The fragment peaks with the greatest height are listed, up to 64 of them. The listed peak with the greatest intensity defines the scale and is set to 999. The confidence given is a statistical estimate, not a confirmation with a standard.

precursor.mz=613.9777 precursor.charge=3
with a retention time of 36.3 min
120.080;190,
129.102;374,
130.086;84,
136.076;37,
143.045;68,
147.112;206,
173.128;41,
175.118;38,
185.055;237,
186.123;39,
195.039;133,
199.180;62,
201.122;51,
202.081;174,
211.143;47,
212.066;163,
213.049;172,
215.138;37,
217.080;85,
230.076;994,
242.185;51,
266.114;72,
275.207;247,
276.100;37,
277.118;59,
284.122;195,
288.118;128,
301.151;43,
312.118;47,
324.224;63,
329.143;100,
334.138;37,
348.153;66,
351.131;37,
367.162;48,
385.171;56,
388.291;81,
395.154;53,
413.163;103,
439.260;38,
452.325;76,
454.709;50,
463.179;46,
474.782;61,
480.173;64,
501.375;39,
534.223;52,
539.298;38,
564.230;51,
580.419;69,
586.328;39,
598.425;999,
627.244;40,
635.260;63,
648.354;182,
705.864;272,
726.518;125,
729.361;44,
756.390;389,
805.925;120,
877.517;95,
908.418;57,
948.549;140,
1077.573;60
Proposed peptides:
* DNVTDAFEAC[Trioxidation]KPLLKK: 0.90
Mods: trioxidation on C10; Mass error: +1.6 ppm; Matched intensity: 79%; Backbone bonds with an ion: 13 of 15; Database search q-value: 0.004; Species: Caenorhabditis elegans; Neutral mass: 1838.911 Da
Annotated peaks: 120.080 = imm(F), 129.102 = y1-H2O, 130.086 = y1-NH3, 147.112 = y1, 173.128 = int. VT-CO, 201.122 = int. VT, 202.081 = a2, 211.143 = int. PL, 212.066 = b2-H2O, 213.049 = b2-NH3, 217.080 = int. TD, 230.076 = b2, 242.185 = int. LK, 275.207 = y2, 277.118 = int. FE, 288.118 = int. TDA, 301.151 = a3, 312.118 = b3-NH3, 324.224 = int. PLL, 329.143 = b3, 334.138 = int. DAF, 348.153 = int. AFE, 351.131 = int. AC[Trioxidation]K, 388.291 = y3, 413.163 = b4-NH3, 439.260 = y7++, 452.325 = int. KPLL, 463.179 = int. DAFE, 474.782 = y8++, 480.173 = int. EAC[Trioxidation]K, 501.375 = y4, 539.298 = y9++, 598.425 = y5, 648.354 = y11++, 705.864 = y12++, 726.518 = y6, 756.390 = y13++, 805.925 = y14++, 877.517 = y7, 948.549 = y8

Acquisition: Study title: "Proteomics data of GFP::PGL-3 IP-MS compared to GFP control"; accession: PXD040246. Material from Caenorhabditis elegans was analysed. Recorded for this sample: material: embryos; treatment: heat stress (26 °C); extract: GFP-Trap immunoprecipitation. The proteins had been digested by trypsin. Acquisition: HCD on Orbitrap Exploris 480.